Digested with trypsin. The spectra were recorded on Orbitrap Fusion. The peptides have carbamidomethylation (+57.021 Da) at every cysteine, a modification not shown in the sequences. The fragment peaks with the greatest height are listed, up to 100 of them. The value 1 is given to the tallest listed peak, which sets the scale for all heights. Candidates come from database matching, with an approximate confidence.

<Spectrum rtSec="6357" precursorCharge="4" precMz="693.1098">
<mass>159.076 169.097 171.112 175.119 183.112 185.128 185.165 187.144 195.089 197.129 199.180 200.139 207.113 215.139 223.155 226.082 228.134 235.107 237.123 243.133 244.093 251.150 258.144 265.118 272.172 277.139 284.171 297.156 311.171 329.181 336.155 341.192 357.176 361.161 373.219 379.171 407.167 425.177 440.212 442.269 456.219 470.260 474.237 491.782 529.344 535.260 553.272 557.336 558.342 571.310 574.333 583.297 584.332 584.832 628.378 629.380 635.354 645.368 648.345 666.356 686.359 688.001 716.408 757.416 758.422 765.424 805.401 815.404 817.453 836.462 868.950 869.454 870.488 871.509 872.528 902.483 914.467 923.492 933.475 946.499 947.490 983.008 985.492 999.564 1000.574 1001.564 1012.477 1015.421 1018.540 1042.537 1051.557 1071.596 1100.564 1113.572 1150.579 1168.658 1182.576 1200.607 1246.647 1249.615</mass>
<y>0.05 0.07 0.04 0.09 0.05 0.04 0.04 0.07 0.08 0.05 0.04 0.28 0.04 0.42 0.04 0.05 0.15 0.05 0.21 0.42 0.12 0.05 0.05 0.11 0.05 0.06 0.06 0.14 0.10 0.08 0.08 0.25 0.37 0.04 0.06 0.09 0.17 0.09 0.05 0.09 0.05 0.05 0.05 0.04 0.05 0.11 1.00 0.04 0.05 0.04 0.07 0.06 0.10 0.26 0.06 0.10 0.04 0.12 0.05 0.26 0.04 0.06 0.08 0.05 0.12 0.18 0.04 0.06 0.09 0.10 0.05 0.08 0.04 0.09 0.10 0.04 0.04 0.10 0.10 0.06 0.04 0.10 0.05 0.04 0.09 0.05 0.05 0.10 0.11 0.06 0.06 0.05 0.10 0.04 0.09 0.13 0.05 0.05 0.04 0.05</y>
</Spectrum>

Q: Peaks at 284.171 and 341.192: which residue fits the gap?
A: gap=57.021; residue=glycine (G); residue mass=57.021

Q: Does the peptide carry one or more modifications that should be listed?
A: None to report.

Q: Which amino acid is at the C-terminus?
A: Lysine [K].

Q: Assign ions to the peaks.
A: 553.27 y5, 243.13 b2, 215.14 a2, 357.18 b3, 200.14 int(NI-CO), 666.36 y6, 341.19 y3, 237.12 int(TY-CO), 765.42 y7, 407.17 int(PDGH), 228.13 int(NI), 244.09 int(EN), 535.26 y5-H2O, 265.12 int(TY), 933.48 y18++, 923.49 y9, 1100.56 b21-NH3++, 983.01 y19++, 836.46 y8, 1150.58 y22++, 329.18 a3, 336.16 int(TYA), 195.09 int(GH), 869.45 y17++ M+1, 1051.56 y11, 284.17 y2, 277.14 y5++, 258.14 int(SAV), 868.95 y17++, 470.26 b4, 235.11 int(YA), 159.08 int(AS), 226.08 int(EN-H2O), 648.35 y6-H2O, 456.22 y4, 207.11 int(YA-CO), 805.40 b7, 571.31 b5, 1246.65 b11, 171.11 int(AV)

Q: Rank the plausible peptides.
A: IENITYAVEGRPLFDGASAVIPDGHK (very high)

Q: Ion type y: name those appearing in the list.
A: y2, y3, y4, y5, y6, y7, y8, y9, y11, y17, y18, y19 and y22.